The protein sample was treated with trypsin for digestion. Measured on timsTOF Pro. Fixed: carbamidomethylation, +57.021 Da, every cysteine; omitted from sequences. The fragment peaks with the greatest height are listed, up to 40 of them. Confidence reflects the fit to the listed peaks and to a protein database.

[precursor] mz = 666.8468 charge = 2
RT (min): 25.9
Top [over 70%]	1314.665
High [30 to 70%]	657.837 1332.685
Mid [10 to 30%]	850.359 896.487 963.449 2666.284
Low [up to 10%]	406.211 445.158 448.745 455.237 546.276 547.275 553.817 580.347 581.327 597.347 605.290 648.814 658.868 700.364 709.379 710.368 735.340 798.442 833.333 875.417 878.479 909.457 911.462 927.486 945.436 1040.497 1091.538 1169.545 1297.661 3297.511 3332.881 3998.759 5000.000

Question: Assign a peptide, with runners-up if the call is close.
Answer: QIKLDEAEMQK 0.99

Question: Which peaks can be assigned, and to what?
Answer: 406.211 [y_3]; 445.158 [int. DEAE]; 455.237 [b_8-H2O²⁺]; 546.276 [y_9²⁺]; 580.347 [b_5-H2O]; 581.327 [b_5-NH3]; 657.837 [prec-H2O²⁺]; 709.379 [b_6-H2O]; 710.368 [b_6-NH3]; 735.340 [y_6]; 798.442 [b_7]; 833.333 [y_7-NH3]; 850.359 [y_7]; 909.457 [b_8-H2O]; 927.486 [b_8]; 945.436 [y_8-H2O]; 963.449 [y_8]; 1040.497 [b_9-H2O]; 1091.538 [y_9]; 1169.545 [b_10-NH3]; 1332.685 [prec]